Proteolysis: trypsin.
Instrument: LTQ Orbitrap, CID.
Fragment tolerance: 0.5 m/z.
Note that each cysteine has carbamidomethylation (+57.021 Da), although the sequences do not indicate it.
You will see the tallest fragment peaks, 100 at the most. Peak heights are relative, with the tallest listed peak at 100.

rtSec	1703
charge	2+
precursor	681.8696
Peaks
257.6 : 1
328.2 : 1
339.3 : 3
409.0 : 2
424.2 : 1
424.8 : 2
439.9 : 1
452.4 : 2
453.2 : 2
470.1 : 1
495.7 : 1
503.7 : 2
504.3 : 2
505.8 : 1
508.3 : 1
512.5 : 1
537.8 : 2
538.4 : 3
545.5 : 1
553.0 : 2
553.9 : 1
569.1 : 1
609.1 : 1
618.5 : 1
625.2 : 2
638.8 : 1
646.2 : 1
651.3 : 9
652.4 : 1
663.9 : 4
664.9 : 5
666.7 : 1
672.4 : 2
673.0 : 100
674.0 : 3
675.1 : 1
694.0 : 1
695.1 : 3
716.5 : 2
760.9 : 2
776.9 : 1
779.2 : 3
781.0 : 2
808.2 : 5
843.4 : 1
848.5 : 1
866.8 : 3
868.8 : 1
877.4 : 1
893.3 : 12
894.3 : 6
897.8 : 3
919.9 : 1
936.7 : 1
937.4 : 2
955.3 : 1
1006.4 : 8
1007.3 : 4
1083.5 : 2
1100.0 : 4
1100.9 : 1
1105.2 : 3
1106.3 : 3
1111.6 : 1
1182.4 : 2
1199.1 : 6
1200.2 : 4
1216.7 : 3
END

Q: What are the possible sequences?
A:
  QEVLNQIEYVK, 0.99

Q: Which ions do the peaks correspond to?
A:
y3	409.0
b4-NH3	453.2
y5	651.3
y5 iso1	652.4
precursor-H2O²⁺	673.0
b6-NH3	695.1
y6	779.2
b7-NH3	808.2
y7	893.3
y7 iso1	894.3
b8-NH3	937.4
y8	1006.4
y8 iso1	1007.3